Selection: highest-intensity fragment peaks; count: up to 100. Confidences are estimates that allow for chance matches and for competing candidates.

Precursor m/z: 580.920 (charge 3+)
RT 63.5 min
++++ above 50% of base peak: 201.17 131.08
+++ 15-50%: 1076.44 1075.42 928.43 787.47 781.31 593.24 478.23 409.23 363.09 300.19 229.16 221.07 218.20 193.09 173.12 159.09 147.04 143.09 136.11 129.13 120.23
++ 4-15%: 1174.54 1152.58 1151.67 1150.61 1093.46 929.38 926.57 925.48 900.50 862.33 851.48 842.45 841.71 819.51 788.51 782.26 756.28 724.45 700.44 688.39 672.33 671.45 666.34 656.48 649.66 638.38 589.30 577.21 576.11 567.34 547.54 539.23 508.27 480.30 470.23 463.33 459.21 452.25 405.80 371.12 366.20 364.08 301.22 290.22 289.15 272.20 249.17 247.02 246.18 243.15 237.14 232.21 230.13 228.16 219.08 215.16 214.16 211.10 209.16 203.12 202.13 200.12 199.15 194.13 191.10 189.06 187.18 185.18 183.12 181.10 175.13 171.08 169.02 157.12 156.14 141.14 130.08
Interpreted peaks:
175.13 → y1 +R
232.21 → y2 +G
363.09 → y3 +M
478.23 → y4 +D
593.24 → y5 +D
781.31 → y7 +GM
928.43 → y8 +F
1075.42 → y9 +F
1174.54 → y10 +V
656.48 → y11^2 +H
756.28 → y13^2 +AE
159.09 → b2 +SA
567.34 → b6
666.34 → b7 +V
157.12 → y1-H2O
214.16 → y2-H2O
141.14 → b2-H2O
131.08 → a2
539.23 → a6
638.38 → a7
120.23 → imm F
364.08 → y3 iso1
782.26 → y7 iso1
929.38 → y8 iso1
1076.44 → y9 iso1
Proposed peptide: SAAAEHVFFGMDDMGR - 99%
Modified residues: none; Calculated monoisotopic mass: 1739.7396 Da; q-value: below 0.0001; Neutral mass: 1739.738 Da; Stretches of unproven order: S1-A2, A4-E5, G10-M11

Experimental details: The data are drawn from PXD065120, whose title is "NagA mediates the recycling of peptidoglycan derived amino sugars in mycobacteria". Sample: Mycolicibacterium smegmatis. Proteolysis: trypsin. These spectra were measured on Orbitrap Fusion. Fragment tolerance: 0.5 m/z.